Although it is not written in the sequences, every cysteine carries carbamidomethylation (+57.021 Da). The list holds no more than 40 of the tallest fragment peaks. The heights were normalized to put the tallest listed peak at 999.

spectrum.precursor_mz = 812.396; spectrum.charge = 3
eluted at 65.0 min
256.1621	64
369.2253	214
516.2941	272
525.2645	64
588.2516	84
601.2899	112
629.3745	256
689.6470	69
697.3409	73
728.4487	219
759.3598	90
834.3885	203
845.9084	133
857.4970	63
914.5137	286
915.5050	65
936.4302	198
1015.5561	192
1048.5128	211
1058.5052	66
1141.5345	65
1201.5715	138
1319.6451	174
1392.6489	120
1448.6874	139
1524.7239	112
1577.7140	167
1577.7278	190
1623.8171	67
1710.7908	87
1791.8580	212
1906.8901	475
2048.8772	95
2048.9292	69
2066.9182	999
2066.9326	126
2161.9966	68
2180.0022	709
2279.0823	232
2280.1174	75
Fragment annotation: 697.3409 -> y5, 834.3885 -> y6, 1319.6451 -> y11, 1448.6874 -> y12, 1577.7278 -> y13, 845.9084 -> y14²⁺, 1791.8580 -> y15, 1906.8901 -> y16, 2066.9182 -> y17, 2180.0022 -> y18, 2279.0823 -> y19, 256.1621 -> b3, 2048.9292 -> y17-H2O, 2161.9966 -> y18-H2O
Likeliest peptide: GVVICDTLEEAEATIHDFM(ox)IR (confidence 99%)
Elemental formula: C104H167N27O36S2
Monoisotopic mass: 2434.1508 Da
Neutral mass: 2434.166 Da
Order not fixed by the main ion series: G1-V2, A11-I15, D17-R21

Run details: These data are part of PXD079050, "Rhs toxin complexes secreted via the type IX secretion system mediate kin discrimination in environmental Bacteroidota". Source organism: Chryseobacterium nematophagum. Conditions of this sample: material: culture supernatant (secreted proteins); time: overnight culture; extract: TCA precipitation. Enzymatic digestion was performed using trypsin. Recorded on timsTOF HT.